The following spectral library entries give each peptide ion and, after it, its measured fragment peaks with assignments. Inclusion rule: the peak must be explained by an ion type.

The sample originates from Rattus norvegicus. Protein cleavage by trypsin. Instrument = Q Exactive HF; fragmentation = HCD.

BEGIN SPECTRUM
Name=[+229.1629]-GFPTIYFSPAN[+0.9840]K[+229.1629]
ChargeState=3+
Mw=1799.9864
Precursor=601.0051
       m/e     I(rel) annotation
--------------------------------
   120.081      0.630      imm F
   136.076      0.988      imm Y
   230.171      0.289 intact tag
   330.201      0.247       y4^2
   376.276      1.000         y1
   434.258      0.170         b2
   491.304      0.346         y2
   562.340      0.300         y3
   614.348      0.162     b4-H2O
   632.362      0.346         b4
   659.389      0.598         y4
   745.446      0.612         b5
   908.512      0.360         b6
END SPECTRUM
P(correct): 99%

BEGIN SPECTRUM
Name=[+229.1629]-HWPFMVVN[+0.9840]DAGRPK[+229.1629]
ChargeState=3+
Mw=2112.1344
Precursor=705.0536
       m/e     I(rel) annotation
--------------------------------
   110.072      0.213      imm H
   159.092      0.092      imm W
   230.171      0.935 intact tag
   245.129      0.086     int PF
   339.236      0.153         a1
   367.229      0.740         b1
   376.278      0.189         y1
   379.248      0.820       y5^2
   399.220      0.140       b4^2
   436.762      1.000       y6^2
   464.741      0.123       b5^2
   473.329      0.348         y2
   494.275      0.417       y7^2
   514.271      0.085       b6^2
   525.315      0.175         a2
   553.309      0.554         b2
   757.486      0.095         y5
   780.924      0.610      y12^2
   872.523      0.117         y6
   873.961      0.233      y13^2
   928.458      0.130         b5
   987.543      0.223         y7
  1027.549      0.113         b6
  1086.617      0.183         y8
  1126.601      0.087         b7
  1241.633      0.193         b8
  1356.648      0.085         b9
  1357.650      0.086     b9 13C
  1560.857      0.136        y12
END SPECTRUM
P(correct): 99%

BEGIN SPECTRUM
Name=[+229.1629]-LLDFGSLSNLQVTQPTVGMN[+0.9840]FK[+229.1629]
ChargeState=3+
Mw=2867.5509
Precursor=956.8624
       m/e     I(rel) annotation
--------------------------------
   101.071      0.131      imm Q
   228.135      0.103     int NL
   230.170      0.123 intact tag
   376.276      0.352         y1
   523.348      0.409         y2
   562.307      0.168       y8^2
   571.367      0.242         b3
   638.374      0.177         y3
   769.408      0.090         y4
   775.453      0.101         b5
   826.431      0.393         y5
   844.476      0.148     b6-H2O
   862.491      0.285         b6
   925.500      0.109         y6
   975.574      0.217         b7
  1026.542      0.124         y7
  1044.591      0.089     b8-H2O
  1062.604      0.150         b8
  1123.606      1.000         y8
  1176.655      0.234         b9
  1289.736      0.228        b10
  1352.707      0.151        y10
  1417.790      0.162        b11
END SPECTRUM
P(correct): 99%

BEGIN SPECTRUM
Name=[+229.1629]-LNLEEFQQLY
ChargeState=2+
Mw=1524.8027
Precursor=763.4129
       m/e     I(rel) annotation
--------------------------------
   101.071      0.336      imm Q
   102.056      0.159      imm E
   120.081      1.000      imm F
   136.076      0.375      imm Y
   182.081      0.111         y1
   230.171      0.579 intact tag
   570.383      0.224         b3
   699.420      0.305         b4
   828.469      0.968         b5
   975.535      0.374         b6
  1103.590      0.203         b7
END SPECTRUM
P(correct): 99%